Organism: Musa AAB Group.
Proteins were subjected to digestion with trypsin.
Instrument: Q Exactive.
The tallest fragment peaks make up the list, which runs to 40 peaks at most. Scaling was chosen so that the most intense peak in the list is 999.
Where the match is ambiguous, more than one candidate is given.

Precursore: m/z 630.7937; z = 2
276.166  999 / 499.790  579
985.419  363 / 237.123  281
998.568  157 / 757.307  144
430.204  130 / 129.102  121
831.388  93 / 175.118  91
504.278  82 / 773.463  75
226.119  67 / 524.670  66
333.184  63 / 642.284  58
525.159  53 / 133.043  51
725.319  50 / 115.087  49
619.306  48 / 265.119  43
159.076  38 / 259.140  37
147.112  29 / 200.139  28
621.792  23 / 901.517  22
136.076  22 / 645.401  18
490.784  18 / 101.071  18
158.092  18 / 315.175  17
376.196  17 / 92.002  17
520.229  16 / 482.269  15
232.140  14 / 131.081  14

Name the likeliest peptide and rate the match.
SARDPDDLDTR (confidence 0.99)

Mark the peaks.
y1 at 175.118, y2 at 276.166, y4 at 504.278, y5 at 619.306, y7 at 831.388, b2 at 159.076, b3 at 315.175, b4 at 430.204, b6 at 642.284, b7 at 757.307, b9 at 985.419, y1-17 at 158.092, y2-17 at 259.140, a2 at 131.081, p-18(2+) at 621.792

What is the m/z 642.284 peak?
Ion: b6. m/z: 642.284. Corresponds to the first 6 residues (SARDPD), charge 1+.

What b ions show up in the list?
b2, b3, b4, b6, b7 and b9.

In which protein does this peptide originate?
D-3-phosphoglycerate dehydrogenase (GSMUA_241920.1, A0A8D6ZTG7, Musa acuminata), residues 435 to 445 (other genes whose proteins hold it: 5).

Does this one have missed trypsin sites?
The sequence shows 1: after R3.